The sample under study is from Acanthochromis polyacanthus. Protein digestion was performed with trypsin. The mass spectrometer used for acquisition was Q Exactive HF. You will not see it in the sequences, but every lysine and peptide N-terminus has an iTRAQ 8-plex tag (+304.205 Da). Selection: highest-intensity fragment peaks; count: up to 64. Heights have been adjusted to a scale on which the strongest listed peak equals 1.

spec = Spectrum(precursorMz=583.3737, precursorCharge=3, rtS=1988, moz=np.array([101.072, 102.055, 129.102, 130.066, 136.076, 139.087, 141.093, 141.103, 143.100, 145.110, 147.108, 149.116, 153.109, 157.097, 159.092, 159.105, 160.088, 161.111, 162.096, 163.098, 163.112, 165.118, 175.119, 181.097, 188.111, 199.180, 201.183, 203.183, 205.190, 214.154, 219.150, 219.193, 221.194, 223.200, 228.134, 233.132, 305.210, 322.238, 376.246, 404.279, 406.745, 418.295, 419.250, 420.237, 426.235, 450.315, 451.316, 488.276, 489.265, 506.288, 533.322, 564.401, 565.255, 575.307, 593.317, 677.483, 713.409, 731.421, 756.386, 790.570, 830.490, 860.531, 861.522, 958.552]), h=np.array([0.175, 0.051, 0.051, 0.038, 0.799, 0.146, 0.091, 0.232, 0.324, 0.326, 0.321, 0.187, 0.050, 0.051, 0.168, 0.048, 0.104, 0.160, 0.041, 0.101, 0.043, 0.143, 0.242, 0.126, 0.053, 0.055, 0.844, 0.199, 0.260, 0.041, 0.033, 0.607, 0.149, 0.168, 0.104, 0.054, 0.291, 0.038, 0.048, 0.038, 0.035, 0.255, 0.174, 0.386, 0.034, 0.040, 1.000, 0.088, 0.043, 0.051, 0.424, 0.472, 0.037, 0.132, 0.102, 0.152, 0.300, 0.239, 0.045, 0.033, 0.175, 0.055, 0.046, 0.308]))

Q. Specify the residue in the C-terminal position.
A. The residue is lysine (K).

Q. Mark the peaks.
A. y1 451.316, y2 564.401, b2 533.322, b1 420.237, b6 958.552, b4-H2O 713.409, whole tag 305.210, b4 731.421, immonium Q 101.072, b5 830.490, y3 677.483, int PTVQ 426.235, y4 790.570

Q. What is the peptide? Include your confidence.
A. DLPTVQLLIK
Est. probability: 99%

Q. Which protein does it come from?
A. Spectrin beta chain (A0A3Q1ELG8), residues 1516 to 1525 (shared; other genes: 1).

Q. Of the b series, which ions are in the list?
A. b1, b2, b4, b5 and b6.

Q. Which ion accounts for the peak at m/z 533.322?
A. Peak m/z 533.322 -> b2: the first 2 residues (DL), charge 1+.